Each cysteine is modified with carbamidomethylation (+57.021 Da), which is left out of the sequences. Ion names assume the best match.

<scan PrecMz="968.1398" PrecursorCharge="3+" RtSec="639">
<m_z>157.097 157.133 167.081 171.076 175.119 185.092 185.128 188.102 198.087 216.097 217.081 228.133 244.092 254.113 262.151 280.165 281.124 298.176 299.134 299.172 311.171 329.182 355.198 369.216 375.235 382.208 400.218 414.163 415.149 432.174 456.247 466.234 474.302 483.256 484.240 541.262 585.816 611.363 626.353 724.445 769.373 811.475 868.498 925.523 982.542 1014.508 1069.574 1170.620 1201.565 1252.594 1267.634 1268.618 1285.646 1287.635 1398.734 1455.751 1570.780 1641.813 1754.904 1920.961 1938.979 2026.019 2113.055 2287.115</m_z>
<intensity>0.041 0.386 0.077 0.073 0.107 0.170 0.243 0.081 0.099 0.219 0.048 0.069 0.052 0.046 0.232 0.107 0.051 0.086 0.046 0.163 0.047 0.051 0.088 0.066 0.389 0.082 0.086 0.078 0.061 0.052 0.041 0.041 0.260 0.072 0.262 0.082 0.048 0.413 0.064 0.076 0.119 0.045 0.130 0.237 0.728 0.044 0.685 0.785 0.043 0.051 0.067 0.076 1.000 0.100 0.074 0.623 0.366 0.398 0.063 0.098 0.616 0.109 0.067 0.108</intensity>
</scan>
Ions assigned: {"y1": 175.12, "y2": 262.15, "y3": 375.24, "y4": 474.30, "y5": 611.36, "y6": 724.45, "y7": 811.48, "y8": 868.50, "y9": 925.52, "y10": 982.54, "y11": 1069.57, "y12": 1170.62, "y12(2+)": 585.82, "y13": 1285.65, "y14": 1398.73, "y15": 1455.75, "y16": 1570.78, "y17": 1641.81, "y18": 1754.90, "y20": 1938.98, "y21": 2026.02, "y22": 2113.06, "y24": 2287.12, "y25(2+)": 1201.57, "b2": 185.13, "b3": 299.17, "b4": 400.22, "y13-18": 1267.63, "y13-17": 1268.62, "y20-18": 1920.96, "b4-18": 382.21, "b5-18": 483.26, "b5-17": 484.24, "a2": 157.13, "int(SP-28)": 157.10, "int(SP-18)": 167.08, "int(SP)": 185.09, "int(NT-28)": 188.10, "int(NT-18)": 198.09, "int(NT)": 216.10, "int(TD)": 217.08, "int(LN)": 228.13, "int(ADG)": 244.09, "int(PSL-18)": 280.17, "int(PSL)": 298.18, "int(LNT-18)": 311.17, "int(LNT)": 329.18, "int(PSLA)": 369.22, "int(NTTD)": 432.17, "int(PSLADG)": 541.26}
Possible peptides:
#1 ALNTTDSSSSPSLADGIDTSGGGSIHVISR, probability 0.99
Formula: C118H196N36O49 | Explained intensity: 92% | Bonds covered: 26 of 29 | Stretches of unproven order: A1-L2, P11-S12

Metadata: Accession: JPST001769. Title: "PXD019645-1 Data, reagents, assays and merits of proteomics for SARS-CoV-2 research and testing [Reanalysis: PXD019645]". Digestion enzyme: trypsin. Analysis was carried out on Orbitrap Fusion Lumos.